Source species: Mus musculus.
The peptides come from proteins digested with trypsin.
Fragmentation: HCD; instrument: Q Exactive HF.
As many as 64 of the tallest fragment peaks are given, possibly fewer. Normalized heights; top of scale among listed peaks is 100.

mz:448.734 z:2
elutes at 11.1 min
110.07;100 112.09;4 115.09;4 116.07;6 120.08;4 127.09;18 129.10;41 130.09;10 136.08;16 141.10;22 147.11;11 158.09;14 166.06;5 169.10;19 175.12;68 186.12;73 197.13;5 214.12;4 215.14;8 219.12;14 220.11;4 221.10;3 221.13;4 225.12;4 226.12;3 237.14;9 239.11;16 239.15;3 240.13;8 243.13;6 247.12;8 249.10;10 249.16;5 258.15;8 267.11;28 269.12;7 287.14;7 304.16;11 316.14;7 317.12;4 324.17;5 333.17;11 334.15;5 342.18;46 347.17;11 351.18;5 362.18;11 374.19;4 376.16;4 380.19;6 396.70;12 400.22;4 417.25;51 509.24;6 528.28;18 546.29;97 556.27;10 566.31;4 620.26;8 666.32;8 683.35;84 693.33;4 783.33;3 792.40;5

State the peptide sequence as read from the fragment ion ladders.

The precursor at m/z 448.734, charge 2+, has a neutral mass of 895.453 Da.

Start at 19.018 (water plus a proton) and follow the y series from the C-terminus:
y1 175.12: +156.10 = R
y2 304.16: +129.04 = E
y3 417.25: +113.09 = L/I
y4 546.29: +129.04 = E
y5 683.35: +137.06 = H
Subtracting the last y ion from MH+: 213.11 = a gap that may be G + R, or N + V (this step gives no order)

b series, N-terminal end first, starting from the mass of a proton (1.007):
b2 214.12: +213.11 = a gap that may be G + R, or N + V (this step gives no order)
b3 351.18: +137.06 = H

So far the sequence reads <213.11>HELER, with masses in place of the unread parts. L stands for leucine or isoleucine, which have the same mass.

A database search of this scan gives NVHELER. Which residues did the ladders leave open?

- NV: calculated 213.111, observed 213.11
Calculated mass 895.451 Da; observed 895.453 Da.

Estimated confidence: 99%
Labelled peaks:
- 110.07: H immonium
- 112.09: R-NH3 immonium
- 158.09: y1-NH3
- 175.12: y1
- 186.12: a2
- 214.12: b2
- 215.14: int EL-CO
- 225.12: int EL-H2O
- 237.14: int VH
- 239.11: int HE-CO
- 243.13: int EL
- 249.10: int HE-H2O
- 267.11: int HE
- 287.14: y2-NH3
- 304.16: y2
- 333.17: b3-H2O
- 334.15: b3-NH3
- 342.18: y5++
- 351.18: b3
- 362.18: int HEL-H2O
- 380.19: int HEL
- 400.22: y3-NH3
- 417.25: y3
- 509.24: int HELE
- 528.28: y4-H2O
- 546.29: y4
- 666.32: y5-NH3
- 683.35: y5